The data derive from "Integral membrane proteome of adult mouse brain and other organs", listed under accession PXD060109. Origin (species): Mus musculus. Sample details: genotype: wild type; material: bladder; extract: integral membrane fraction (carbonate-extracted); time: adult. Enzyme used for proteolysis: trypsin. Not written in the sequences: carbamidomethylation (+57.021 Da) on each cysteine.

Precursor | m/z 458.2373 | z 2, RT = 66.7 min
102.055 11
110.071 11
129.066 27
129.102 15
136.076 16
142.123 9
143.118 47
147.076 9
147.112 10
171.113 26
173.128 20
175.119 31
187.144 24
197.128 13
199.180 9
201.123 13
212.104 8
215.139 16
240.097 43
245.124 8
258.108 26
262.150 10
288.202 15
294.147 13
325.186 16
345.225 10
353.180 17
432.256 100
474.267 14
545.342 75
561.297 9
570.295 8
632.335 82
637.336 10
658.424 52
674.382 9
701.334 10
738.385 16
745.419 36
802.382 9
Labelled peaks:
  147.11 y1
  294.15 y2
  570.30 y4
  701.33 y5
  802.38 y6
  215.14 b2
  129.10 y1-18
  637.34 y5-64
  738.39 y6-64
  197.13 b2-18
  187.14 a2
  136.08 imm. Y
Top hit: ITMYLM[Oxidation]K
Posterior probability: 0.90
Calculated monoisotopic mass: 914.4605 Da | Mass error: -0.5 ppm | Explained intensity: 18% | Cleavages seen: 5 of 6 | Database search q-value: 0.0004 | Species: Mus musculus | Neutral mass: 914.460 Da | Residues whose order the peaks leave open: Y4-L5